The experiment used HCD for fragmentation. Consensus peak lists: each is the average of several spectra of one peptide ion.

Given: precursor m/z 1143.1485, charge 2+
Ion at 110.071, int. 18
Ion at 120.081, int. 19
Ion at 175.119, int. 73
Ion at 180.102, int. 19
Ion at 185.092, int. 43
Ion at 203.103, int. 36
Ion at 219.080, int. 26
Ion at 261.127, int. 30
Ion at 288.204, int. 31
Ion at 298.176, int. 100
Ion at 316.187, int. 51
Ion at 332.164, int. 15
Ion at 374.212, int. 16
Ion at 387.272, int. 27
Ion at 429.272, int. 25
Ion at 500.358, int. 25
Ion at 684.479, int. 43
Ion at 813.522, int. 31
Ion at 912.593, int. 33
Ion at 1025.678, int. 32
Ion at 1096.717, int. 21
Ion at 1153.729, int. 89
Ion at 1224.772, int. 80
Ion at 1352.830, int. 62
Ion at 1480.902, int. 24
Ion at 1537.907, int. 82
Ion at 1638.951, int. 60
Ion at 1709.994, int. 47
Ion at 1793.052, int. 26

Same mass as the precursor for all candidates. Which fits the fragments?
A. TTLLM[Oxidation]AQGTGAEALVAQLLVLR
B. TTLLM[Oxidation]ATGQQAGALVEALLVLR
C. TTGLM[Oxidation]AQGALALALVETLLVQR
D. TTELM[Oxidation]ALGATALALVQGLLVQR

Answer: B, TTLLM[Oxidation]ATGQQAGALVEALLVLR.

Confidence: 99%
Marked peaks:
- 175.12: y1 +R
- 288.20: y2 +L
- 387.27: y3 +V
- 500.36: y4 +L
- 684.48: y6 +AL
- 813.52: y7 +E
- 912.59: y8 +V
- 1025.68: y9 +L
- 1096.72: y10 +A
- 1153.73: y11 +G
- 1224.77: y12 +A
- 1352.83: y13 +Q
- 1480.90: y14 +Q
- 1537.91: y15 +G
- 1638.95: y16 +T
- 1709.99: y17 +A
- 203.10: b2 +TT
- 316.19: b3 +L
- 429.27: b4 +L
- 1793.05: y18-CH4SO
- 185.09: b2-H2O
- 298.18: b3-H2O
- 219.08: int(M[Oxidation]A)
- 261.13: int(LM[Oxidation])
- 332.16: int(LM[Oxidation]A)
- 374.21: int(LLM[Oxidation])